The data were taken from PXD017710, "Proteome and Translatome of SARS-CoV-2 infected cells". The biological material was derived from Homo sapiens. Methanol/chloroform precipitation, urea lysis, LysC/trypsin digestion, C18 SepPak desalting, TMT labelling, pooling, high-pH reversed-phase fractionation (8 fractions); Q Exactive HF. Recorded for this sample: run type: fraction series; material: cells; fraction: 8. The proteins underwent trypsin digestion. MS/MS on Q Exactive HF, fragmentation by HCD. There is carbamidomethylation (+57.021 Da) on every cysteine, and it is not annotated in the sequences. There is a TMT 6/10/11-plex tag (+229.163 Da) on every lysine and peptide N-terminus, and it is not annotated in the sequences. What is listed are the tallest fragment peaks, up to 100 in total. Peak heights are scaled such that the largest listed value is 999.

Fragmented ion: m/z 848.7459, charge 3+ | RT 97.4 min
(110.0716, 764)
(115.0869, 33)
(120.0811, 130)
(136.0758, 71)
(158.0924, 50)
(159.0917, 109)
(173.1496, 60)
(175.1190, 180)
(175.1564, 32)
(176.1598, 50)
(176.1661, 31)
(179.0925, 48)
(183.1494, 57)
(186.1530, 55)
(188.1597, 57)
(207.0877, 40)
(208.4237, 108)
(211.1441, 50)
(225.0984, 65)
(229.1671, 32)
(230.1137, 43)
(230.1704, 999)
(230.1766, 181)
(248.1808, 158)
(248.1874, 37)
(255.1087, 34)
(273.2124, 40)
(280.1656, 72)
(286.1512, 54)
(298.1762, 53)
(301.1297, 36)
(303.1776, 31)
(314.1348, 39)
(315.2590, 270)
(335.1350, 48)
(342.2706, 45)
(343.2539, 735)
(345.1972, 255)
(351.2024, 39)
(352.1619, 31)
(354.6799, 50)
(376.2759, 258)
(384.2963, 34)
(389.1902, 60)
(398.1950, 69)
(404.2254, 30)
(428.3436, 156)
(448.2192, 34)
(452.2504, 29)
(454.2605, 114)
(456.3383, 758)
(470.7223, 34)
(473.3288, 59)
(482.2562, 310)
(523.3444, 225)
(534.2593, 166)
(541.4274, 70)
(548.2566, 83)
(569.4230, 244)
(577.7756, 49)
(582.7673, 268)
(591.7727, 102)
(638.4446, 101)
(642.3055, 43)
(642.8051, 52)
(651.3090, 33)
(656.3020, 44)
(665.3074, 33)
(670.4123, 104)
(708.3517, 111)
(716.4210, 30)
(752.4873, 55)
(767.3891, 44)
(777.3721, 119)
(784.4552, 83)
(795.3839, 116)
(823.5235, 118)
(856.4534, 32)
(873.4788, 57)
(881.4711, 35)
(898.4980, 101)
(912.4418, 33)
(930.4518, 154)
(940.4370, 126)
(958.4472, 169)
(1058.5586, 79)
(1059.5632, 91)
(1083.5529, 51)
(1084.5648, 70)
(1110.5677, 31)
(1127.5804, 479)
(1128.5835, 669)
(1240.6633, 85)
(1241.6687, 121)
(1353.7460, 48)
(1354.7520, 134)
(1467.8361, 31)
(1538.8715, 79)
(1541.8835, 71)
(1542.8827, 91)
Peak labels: 376.28 y1; 523.34 y2; 670.41 y3; 784.46 y4; 898.50 y5; 345.20 b1; 482.26 b2; 708.35 b4; 354.68 b4(2+); 795.38 b5; 398.20 b5(2+); 958.45 b6; 548.26 b7(2+); 591.77 b8(2+); 665.31 b9(2+); 881.47 y5-NH3; 777.37 b5-H2O; 389.19 b5-H2O(2+); 940.44 b6-H2O; 470.72 b6-H2O(2+); 582.77 b8-H2O(2+); 656.30 b9-H2O(2+); 454.26 a2; 767.39 a5; 930.45 a6; 314.13 int. PES; 110.07 imm. H; 120.08 imm. F; 136.08 imm. Y; 159.09 imm. W; 230.17 intact tag
Best match: DHPESYHSFMWNNFFK (99%)
Modified residues: only the fixed ones; Precursor mass error: +2.4 ppm; Intensity explained: 42%; Source protein: Glucosamine-6-phosphate deaminase 1 (GNPDA1, P46926); Location: 80-95; Neutral mass: 2543.216 Da; Residues whose order the peaks leave open: P3-E4, M10-W11